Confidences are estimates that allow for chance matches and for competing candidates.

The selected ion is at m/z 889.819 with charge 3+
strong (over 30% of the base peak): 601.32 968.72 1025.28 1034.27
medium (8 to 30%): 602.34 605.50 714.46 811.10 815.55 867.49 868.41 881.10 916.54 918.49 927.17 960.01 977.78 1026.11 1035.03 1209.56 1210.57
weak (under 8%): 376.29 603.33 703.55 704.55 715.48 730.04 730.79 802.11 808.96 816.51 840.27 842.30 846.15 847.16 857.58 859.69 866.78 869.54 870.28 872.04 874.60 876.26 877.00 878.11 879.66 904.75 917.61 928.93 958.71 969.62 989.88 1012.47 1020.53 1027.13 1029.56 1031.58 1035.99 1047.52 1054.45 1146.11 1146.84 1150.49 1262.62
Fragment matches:
376.29	y1+ +K[TMT6plex]
601.32	y3+ +PQ
714.46	y4+ +L
815.55	y5+ +T
916.54	y6+ +T
1047.52	y7+ +M
1262.62	y9+ +SQ
730.04	y11++ +PV
1209.56	b8+
605.50	b8++
811.10	b12++
927.17	b14++ +MT
977.78	b15++ +T
1034.27	b16++ +L
1029.56	y7-H2O+
867.49	b13-H2O++
968.72	b15-H2O++
1025.28	b16-H2O++
602.34	y3+ isotope
715.48	y4+ isotope
816.51	y5+ isotope
1210.57	b8+ isotope
Sequences that fit:
  [TMT6plex]-HTVWQAEQPVSQMTTLPQK[TMT6plex] (very high)
PTMs: a TMT 6/10/11-plex tag on the N-terminus and a TMT 6/10/11-plex tag on K19
Chemical formula: C113[13C]8H193N29[15N]2O34S
Calculated mass: 2666.4256 Da
Explained intensity: 64%
Backbone bonds with an ion: 8 of 18

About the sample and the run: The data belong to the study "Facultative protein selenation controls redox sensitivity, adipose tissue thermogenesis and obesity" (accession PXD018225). Species of origin: Mus musculus. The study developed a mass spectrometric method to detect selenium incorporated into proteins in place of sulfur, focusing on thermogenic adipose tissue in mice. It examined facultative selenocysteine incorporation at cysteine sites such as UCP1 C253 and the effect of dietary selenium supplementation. Digested with trypsin. These are CID spectra acquired on LTQ Orbitrap Velos. Fragments were measured at unit resolution, so match them within 0.5 m/z.